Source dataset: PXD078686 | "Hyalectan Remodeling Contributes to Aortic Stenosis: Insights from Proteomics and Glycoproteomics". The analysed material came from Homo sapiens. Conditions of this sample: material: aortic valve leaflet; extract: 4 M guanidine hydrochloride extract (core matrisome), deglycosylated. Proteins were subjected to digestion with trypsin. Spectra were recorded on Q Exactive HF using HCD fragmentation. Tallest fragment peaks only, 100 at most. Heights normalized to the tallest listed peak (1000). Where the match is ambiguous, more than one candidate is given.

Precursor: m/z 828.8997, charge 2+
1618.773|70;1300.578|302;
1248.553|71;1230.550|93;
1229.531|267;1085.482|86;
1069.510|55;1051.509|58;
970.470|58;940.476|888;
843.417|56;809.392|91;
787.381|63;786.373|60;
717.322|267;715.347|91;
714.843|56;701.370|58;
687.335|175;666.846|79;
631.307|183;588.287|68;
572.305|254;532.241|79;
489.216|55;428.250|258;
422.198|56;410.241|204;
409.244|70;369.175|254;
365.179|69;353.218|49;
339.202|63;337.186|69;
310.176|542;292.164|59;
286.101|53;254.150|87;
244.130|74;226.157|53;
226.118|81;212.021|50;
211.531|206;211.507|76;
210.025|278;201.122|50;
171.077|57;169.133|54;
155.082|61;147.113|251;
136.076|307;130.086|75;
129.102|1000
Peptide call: LDKAC(cam)EPGVDYVYK, near certain
PTMs: carbamidomethylation on C5
Chemical formula: C74H113N17O24S
Calculated monoisotopic mass: 1655.7865 Da
Precursor error: -1.0 ppm
Explained intensity: 80%
Cleavages seen: 11 of 13
Precursor neutral mass: 1655.785 Da
Order taken from the database: L1-D2, G8-V9
Fragment matches:
129.102 → y1-H2O
130.086 → y1-NH3
136.076 → immonium Y
147.113 → y1
155.082 → int PG
201.122 → a2
244.130 → int DK
254.150 → int PGV
292.164 → y2-H2O
310.176 → y2
339.202 → b3-H2O
369.175 → int PGVD
409.244 → y3
410.241 → b4-H2O
428.250 → b4
532.241 → int PGVDY
572.305 → y4
588.287 → b5
631.307 → int PGVDYV
687.335 → y5
714.843 → y12^2+
715.347 → y12^2+ 13C
717.322 → b6
843.417 → y7
940.476 → y8
970.470 → b9
1051.509 → y9-H2O
1069.510 → y9
1085.482 → b10
1229.531 → y10
1230.550 → b11-H2O
1248.553 → b11
1300.578 → y11